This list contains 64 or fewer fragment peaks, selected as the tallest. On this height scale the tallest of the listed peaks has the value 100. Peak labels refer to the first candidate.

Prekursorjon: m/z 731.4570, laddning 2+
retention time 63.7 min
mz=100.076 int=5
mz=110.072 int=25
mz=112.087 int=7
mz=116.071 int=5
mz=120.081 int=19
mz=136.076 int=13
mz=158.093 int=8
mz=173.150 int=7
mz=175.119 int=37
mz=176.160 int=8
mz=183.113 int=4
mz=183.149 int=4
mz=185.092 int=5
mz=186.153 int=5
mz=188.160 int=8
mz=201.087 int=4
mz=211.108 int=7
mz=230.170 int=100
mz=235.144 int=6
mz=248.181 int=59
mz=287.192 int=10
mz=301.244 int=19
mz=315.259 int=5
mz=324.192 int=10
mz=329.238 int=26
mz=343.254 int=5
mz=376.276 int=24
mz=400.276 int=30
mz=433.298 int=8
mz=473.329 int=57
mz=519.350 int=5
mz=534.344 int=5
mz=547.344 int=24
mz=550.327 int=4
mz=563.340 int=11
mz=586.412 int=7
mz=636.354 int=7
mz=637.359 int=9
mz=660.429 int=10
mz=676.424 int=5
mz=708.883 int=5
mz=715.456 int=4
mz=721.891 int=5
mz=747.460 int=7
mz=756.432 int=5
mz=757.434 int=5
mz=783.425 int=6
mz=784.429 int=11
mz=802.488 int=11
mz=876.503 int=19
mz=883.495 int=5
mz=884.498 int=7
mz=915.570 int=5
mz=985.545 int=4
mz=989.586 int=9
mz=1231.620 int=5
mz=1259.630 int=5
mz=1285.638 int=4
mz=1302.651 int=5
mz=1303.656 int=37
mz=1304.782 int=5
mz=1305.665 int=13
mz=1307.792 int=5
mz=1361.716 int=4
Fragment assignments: 120.08 -> Imm-F, 230.17 -> tag ion, 301.24 -> a1, 329.24 -> b1, 376.28 -> y1, 400.28 -> b2, 473.33 -> y2, 519.35 -> a3, 547.34 -> b3, 586.41 -> y3, 660.43 -> b4, 715.46 -> y4, 747.46 -> b5, 802.49 -> y5, 876.50 -> b6, 915.57 -> y6, 989.59 -> b7
Possible peptides:
1. (tmt)-VAFISELPK(tmt) [99%]
Modifications: a TMT 6/10/11-plex tag on the N-terminus and a TMT 6/10/11-plex tag on K9 | Calculated monoisotopic mass: 1460.9008 Da | Precursor error: -1.0 ppm | Share of listed intensity explained: 47% | Source protein: Acyl-coenzyme A synthetase ACSM5, mitochondrial (Acsm5, Q8BGA8) | Position in protein: 552-560 | Order not shown by the fragments: none

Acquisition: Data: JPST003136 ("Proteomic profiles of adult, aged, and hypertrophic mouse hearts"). The sample was prepared from Mus musculus. The study examines how protein isoform usage in the mouse heart changes with age and with isoproterenol-induced pathological hypertrophy, compared with the fetal gene program. Adult and aged mice of both sexes received saline or isoproterenol by osmotic pump for 7 or 14 days. Left ventricle proteomes were multiplexed with TMT 10-plex. Protease for the digest: trypsin. Precursors were fragmented using HCD; instrument: Q Exactive.